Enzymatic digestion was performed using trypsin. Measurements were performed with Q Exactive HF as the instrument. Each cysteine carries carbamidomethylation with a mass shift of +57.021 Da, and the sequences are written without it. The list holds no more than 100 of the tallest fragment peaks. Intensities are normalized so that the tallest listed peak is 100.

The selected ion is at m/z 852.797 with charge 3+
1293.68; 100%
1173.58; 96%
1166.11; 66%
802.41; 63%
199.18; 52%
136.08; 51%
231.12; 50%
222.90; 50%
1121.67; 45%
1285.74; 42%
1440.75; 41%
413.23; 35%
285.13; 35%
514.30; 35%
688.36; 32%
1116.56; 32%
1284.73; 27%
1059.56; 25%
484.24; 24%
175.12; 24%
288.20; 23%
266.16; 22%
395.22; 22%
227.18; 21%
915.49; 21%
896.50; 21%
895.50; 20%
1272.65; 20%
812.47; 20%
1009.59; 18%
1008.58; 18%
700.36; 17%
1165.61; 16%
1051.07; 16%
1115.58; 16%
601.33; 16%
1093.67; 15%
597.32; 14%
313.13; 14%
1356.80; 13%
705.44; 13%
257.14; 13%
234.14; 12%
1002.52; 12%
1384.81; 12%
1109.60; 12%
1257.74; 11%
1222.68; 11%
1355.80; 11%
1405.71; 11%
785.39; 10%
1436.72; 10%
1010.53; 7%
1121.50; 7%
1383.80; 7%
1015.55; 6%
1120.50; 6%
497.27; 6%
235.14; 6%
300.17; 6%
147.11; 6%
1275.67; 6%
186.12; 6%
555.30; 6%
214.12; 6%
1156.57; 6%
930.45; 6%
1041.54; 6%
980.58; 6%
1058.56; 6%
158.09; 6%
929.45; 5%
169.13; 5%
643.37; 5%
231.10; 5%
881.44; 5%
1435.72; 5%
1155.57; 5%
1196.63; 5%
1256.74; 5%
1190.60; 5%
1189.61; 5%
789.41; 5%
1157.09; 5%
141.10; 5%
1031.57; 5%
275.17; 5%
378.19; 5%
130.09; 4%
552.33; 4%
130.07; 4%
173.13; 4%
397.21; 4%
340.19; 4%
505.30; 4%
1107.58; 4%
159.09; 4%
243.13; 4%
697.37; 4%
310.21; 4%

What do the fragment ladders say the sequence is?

Precursor m/z = 852.797, charge = 3+, neutral mass = 2555.369 Da.

y series, read from the C-terminus, beginning at water plus a proton (19.018):
y1 175.12: +156.10 = R
y2 288.20: +113.08 = L/I
y4 514.30: +226.10 = possibly E + P (order not shown)
y5 601.33: +87.03 = S
y6 688.36: +87.03 = S
y7 802.41: +114.05 = N
y8 915.49: +113.08 = L/I
y9 1002.52: +87.03 = S
y(n) 1116.56: +114.04 = a mass that would fit N, or G + G
y(n) 1173.58: +57.02 = G
y(n) 1272.65: +99.07 = V
y(n) 1435.72: +163.07 = Y
Taking the last y ion from MH+ leaves 1120.66 = a gap, left open

Reading from the N-terminal end, the b series starts at a proton (1.007):
b2 227.18: +226.17 = a mass that would fit L/I + L/I
b(n) 812.47: +585.29 = a gap, left open
b(n) 1008.58: +196.11 = possibly P + V (order not shown)
b(n) 1121.67: +113.09 = L/I
b(n) 1284.73: +163.06 = Y
b(n) 1383.80: +99.07 = V

That gives {226.17}{585.29}{196.11}LYVG{114.04}SLNSS{226.10}LR; these steps do not settle the rest. Mass does not tell L from I, so L stands for either.

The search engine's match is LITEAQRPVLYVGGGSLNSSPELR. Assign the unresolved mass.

226.17 Da is LI, whose residues add up to 226.168.
585.29 Da is TEAQR, whose residues add up to 585.287.
196.11 Da is PV, whose residues add up to 196.121.
114.04 Da is GG, whose residues add up to 114.043.
226.10 Da is PE, whose residues add up to 226.095.
Peptide mass: 2555.371 Da (calculated).

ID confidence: very strong, 99%
Fragment matches:
mz,ion
136.08,imm(Y)
158.09,y1-NH3
175.12,y1
199.18,a2
214.12,int. VGG
227.18,b2
231.10,int. TE
243.13,int. EL
288.20,y2
310.21,b3-H2O
340.19,int. PEL
497.27,y4-NH3
514.30,y4
552.33,b10-H2O^2
601.33,y5
688.36,y6
802.41,y7
812.47,b7
915.49,y8
980.58,a9
1002.52,y9
1008.58,b9
1009.59,b9+i
1093.67,a10
1116.56,y11
1121.67,b10
1155.57,y12-H2O
1156.57,y12-NH3
1157.09,y22-NH3^2
1165.61,y22^2
1173.58,y12
1256.74,a11
1272.65,y13
1284.73,b11
1285.74,b11+i
1355.80,a12
1356.80,a12+i
1383.80,b12
1435.72,y14